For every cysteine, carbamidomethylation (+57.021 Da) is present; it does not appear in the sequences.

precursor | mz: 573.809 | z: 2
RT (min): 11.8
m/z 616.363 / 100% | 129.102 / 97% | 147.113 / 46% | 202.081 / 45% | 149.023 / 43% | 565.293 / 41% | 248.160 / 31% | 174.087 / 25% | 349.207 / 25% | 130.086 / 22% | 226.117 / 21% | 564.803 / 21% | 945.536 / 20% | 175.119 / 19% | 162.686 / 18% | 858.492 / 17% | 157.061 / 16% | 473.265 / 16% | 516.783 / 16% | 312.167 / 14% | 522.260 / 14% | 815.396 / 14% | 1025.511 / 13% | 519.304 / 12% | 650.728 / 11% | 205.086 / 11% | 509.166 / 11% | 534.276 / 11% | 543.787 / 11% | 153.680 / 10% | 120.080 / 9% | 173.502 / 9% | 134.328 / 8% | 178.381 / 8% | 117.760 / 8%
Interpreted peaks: {"y1": 147.11, "y2": 248.16, "y3": 349.21, "y5": 519.30, "y6": 616.36, "y8": 858.49, "y9": 945.54, "y9^2+": 473.27, "y10^2+": 516.78, "b2": 202.08, "y1-H2O": 129.10, "y1-NH3": 130.09, "a2": 174.09, "precursor-H2O^2+": 564.80, "precursor-NH3^2+": 565.29}
Peptide matches:
* NSSNKPAVTTK (prob. 99%)
Mods: none; Formula: C47H83N15O18; Theoretical neutral mass: 1145.6041 Da; Explained intensity: 66%; Bonds covered: 8 of 10; Source protein: Nucleolar and coiled-body phosphoprotein 1 (NOLC1, Q14978); Residues: 386-396; Species: Homo sapiens; Observed mass: 1145.603 Da; Order taken from the database: N4-K5, A7-V8

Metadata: Species sampled: Homo sapiens. Recorded for this sample: treatment: untreated. Protease for the digest: trypsin. Recorded with HCD fragmentation (instrument: Orbitrap Exploris 240).